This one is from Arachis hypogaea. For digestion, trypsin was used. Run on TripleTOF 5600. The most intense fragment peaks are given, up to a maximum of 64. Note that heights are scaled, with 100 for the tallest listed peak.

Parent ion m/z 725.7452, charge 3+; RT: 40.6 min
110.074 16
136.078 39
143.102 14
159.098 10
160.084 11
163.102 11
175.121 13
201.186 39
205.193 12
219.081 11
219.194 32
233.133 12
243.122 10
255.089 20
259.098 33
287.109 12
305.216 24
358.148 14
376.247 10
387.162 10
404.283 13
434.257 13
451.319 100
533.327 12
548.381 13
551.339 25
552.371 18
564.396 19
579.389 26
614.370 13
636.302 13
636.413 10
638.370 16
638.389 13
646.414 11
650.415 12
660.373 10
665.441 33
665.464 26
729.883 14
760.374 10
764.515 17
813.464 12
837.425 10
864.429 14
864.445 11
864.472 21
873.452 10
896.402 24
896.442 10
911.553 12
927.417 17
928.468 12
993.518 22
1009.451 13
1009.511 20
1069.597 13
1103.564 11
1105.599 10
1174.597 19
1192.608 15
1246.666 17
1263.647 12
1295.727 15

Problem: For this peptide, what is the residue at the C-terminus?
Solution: K (lysine).

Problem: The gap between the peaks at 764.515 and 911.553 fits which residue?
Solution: It works out to 147.038, which fits methionine (M) with oxidation (residue mass 147.035).

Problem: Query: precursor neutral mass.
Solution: 2174.214 Da, the result of (m/z minus 1.00728) times 3.

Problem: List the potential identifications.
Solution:
1) [iTRAQ8plex]-VFSPEEISAM[Oxidation]VLTK[iTRAQ8plex] (confidence 0.99)

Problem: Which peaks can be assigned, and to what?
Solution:
y1 451.319
y3 665.441
b2 551.339
b6 993.518
b5 864.472
y2 552.371
y4 764.515
b9-H2O 1246.666
b1 404.283
b3 638.389
y5 911.553

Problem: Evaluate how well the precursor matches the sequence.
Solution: By calculation the m/z is 725.7445, which means an error of +0.9 ppm.

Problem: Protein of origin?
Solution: Luminal-binding protein (Ahy_A06g027383, A0A445CNH5), residues 170 to 183; number of other genes with the same peptide: 4.

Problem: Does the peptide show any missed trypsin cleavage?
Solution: The peptide contains none.

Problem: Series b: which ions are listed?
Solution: b1, b2, b3, b5 and b6.